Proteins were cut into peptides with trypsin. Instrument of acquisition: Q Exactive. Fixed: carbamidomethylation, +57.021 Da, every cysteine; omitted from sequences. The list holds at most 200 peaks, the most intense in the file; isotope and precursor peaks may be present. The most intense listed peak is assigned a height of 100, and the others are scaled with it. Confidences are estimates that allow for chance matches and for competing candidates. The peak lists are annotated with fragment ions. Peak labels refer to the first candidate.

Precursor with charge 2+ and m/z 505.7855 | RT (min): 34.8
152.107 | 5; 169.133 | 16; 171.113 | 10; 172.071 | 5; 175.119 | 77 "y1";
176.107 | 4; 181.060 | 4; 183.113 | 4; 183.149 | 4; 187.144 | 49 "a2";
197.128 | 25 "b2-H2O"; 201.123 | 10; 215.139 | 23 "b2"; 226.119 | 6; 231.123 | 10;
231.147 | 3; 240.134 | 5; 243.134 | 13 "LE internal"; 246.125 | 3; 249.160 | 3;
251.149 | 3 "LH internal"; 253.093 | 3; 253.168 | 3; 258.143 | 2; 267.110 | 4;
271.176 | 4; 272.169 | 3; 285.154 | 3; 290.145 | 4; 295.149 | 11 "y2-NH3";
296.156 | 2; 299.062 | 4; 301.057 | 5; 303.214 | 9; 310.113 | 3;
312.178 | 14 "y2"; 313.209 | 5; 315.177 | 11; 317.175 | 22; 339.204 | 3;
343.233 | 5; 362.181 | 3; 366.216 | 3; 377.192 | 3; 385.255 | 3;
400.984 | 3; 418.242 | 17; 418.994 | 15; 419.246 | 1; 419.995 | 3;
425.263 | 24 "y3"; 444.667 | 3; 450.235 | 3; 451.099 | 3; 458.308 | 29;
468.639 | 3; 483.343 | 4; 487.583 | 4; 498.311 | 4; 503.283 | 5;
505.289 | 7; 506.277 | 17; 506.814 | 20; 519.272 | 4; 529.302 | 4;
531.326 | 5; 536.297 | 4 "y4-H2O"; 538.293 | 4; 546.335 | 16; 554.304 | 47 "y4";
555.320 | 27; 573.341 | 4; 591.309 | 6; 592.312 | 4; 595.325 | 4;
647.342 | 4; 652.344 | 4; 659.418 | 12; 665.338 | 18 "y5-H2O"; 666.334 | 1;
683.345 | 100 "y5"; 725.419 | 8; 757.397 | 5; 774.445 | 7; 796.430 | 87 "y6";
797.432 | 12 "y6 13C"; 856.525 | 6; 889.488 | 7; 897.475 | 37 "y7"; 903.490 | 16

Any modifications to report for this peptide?
Negative.

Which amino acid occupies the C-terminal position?
Arginine (R)

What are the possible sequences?
#1 LTLEELHR | 99%